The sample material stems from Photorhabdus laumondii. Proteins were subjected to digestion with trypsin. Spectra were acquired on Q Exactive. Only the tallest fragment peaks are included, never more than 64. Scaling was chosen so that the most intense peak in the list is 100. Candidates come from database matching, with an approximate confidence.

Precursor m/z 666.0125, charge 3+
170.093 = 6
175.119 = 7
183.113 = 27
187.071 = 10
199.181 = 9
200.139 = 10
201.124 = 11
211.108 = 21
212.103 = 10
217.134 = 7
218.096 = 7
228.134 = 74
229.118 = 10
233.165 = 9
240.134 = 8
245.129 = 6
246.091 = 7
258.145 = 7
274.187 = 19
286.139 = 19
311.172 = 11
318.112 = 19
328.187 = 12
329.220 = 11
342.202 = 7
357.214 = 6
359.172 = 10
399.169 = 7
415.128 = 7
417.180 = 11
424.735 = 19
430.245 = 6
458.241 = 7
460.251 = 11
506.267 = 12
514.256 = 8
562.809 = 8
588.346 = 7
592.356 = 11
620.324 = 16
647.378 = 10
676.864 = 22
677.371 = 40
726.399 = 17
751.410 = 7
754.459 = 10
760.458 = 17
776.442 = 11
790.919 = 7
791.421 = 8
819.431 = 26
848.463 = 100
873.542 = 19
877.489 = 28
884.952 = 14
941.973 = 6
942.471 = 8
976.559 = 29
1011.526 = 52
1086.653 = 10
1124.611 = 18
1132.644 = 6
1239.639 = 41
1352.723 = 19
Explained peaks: 175.119 [y1 +R]; 274.187 [y2 +V]; 460.251 [y4 +GE]; 588.346 [y5 +K]; 751.410 [y6 +Y]; 848.463 [y7 +P]; 424.735 [y7²⁺]; 1011.526 [y8 +Y]; 506.267 [y8²⁺]; 1124.611 [y9 +I]; 562.809 [y9²⁺]; 1239.639 [y10 +D]; 620.324 [y10²⁺]; 1352.723 [y11 +I]; 676.864 [y11²⁺]; 726.399 [y12²⁺ +V]; 790.919 [y13²⁺ +E]; 819.431 [y14²⁺ +G]; 884.952 [y15²⁺ +M]; 941.973 [y16²⁺ +N]; 228.134 [b2 +LN]; 359.172 [b3 +M]; 211.108 [b2-NH3]; 399.169 [b4-NH3]; 200.139 [a2]; 187.071 [int GE]; 218.096 [int NM-CO]; 229.118 [int EV]; 246.091 [int NM]; 286.139 [int GEV]; 318.112 [int MGE]; 328.187 [int VID]; 342.202 [int EVI]; 417.180 [int MGEV]; 791.421 [y13²⁺ isotope]; 942.471 [y16²⁺ isotope]
Rank 1: LNMGEVIDIYPYKGEVR
Est. probability: 99%
Modifications: none | Elemental formula: C90H142N22O27S | Error: +1.1 ppm | Share of listed intensity explained: 66% | Bond coverage: 15 of 16 | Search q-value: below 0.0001 | Precursor neutral mass: 1995.016 Da
Probable second peptide in the scan: ISGVVTVGLFANR/2 at m/z 666.89, with 201.124 [b2]; 258.145 [b3]; 357.214 [b4]; 677.371 [y6]; 776.442 [y7]; 877.489 [y8]; 976.559 [y9]; 1132.644 [y11]